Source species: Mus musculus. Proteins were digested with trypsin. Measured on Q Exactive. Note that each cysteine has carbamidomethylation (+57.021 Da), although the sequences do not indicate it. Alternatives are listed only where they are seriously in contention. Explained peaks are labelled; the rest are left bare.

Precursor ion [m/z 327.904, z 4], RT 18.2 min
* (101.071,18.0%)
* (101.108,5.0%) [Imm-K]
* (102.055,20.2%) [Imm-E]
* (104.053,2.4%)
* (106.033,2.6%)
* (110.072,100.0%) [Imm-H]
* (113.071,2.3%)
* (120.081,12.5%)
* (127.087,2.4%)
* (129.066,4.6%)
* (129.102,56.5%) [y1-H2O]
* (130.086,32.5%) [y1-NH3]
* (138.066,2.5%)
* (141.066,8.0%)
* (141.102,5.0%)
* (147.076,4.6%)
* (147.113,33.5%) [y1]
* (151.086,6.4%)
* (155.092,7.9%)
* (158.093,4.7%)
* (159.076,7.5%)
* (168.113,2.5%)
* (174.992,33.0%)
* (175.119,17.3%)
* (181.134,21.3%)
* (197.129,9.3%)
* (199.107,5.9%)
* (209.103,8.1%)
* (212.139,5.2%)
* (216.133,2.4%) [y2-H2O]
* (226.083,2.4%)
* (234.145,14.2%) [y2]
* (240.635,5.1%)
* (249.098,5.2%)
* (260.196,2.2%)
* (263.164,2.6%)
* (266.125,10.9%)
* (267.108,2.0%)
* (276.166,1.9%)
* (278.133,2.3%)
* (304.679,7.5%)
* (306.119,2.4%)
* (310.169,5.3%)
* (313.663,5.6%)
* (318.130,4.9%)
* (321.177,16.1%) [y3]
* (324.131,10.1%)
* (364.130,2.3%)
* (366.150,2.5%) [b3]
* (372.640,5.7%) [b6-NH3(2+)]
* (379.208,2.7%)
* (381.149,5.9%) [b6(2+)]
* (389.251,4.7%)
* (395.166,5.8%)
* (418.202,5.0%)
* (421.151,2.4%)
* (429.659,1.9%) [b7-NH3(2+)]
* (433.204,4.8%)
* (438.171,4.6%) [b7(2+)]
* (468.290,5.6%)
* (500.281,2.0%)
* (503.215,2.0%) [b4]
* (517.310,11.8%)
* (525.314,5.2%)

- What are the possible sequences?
  NNHHEENISSK
Chance of being right: 99%

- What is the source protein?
  Spectrin alpha chain, non-erythrocytic 1 (Sptan1, P16546), residues 1940 to 1950.

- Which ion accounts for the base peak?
  m/z 110.072 = Imm-H; the immonium ion of histidine.

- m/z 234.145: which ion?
  You are looking at y2 at m/z 234.145, which corresponds to the last 2 residues (SK), charge 1+.

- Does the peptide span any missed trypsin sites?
  No.